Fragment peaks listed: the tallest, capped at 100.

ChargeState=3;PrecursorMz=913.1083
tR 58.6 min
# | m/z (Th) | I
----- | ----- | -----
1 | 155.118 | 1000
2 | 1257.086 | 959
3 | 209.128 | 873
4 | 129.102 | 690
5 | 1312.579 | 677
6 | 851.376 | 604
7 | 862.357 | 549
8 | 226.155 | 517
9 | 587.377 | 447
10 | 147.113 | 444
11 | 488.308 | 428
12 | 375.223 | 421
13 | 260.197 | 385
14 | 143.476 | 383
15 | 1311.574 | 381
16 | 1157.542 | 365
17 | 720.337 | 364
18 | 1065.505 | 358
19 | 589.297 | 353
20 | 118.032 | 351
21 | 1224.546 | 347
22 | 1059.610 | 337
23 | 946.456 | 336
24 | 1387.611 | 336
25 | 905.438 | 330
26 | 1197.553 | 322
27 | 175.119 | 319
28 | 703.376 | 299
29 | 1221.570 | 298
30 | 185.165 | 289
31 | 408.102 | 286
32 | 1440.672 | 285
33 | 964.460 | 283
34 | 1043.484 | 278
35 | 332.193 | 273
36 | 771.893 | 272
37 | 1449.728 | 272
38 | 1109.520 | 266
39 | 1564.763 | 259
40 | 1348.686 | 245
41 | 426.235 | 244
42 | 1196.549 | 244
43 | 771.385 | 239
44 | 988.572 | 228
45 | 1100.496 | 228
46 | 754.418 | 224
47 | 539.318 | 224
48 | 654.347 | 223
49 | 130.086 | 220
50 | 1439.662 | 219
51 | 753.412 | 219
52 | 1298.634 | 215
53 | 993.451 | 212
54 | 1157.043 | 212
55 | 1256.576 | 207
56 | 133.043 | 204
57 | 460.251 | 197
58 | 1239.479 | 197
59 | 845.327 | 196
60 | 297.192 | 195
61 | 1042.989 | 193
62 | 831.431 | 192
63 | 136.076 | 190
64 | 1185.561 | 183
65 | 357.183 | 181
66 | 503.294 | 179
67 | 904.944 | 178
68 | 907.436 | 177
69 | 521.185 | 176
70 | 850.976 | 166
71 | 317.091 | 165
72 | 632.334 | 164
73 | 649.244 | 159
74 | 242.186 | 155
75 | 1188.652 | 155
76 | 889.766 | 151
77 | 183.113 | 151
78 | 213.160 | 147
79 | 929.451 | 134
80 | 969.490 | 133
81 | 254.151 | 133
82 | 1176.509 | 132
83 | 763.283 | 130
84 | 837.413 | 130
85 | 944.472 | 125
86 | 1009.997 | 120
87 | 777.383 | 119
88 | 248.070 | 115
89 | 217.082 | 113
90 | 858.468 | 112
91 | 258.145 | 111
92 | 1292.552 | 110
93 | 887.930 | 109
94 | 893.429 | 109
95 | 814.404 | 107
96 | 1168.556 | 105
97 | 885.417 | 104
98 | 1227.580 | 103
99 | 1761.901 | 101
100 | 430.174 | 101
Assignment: (+26.02)-AKAELDVSESELKDMTIMMEQGQK (confidence 85%)
Calculated mass: 2736.3020 Da
Error: +0.4 ppm
Protein match: Chromosome condensation protein dpy-27 (dpy-27, P48996)
Protein positions: 504-527
Residues whose order the peaks leave open: A1-K2, S8-E9, S10-E11, G22-Q23
Annotation:
y1+: 147.11
y3+: 332.19
y4+: 460.25
y5+: 589.30
y6+: 720.34
y7+: 851.38
y8+: 964.46
y9+: 1065.51
y10+: 1196.55
y11+: 1311.57
y12+: 1439.66
y22++: 1256.58
b2+: 226.16
b3+: 297.19
b4+: 426.24
b5+: 539.32
b6+: 654.35
b7+: 753.41
b9+: 969.49
b11+: 1185.56
b14++: 771.39
y1-H2O+: 129.10
y1-NH3+: 130.09
y2-NH3+: 258.15
y8-H2O+: 946.46
b2-NH3+: 209.13
parent-NH3+++: 907.44
b14++ isotope: 771.89
y10+ isotope: 1197.55
y12+ isotope: 1440.67

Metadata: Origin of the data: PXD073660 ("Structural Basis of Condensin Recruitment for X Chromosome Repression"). Sample species: Caenorhabditis elegans. Recorded for this sample: treatment: BS3 cross-linking; dose: 0.5 mM BS3; extract: in-gel trypsin digest of cross-linked bands. The peptides result from digestion with trypsin. Data acquired on Orbitrap Ascend.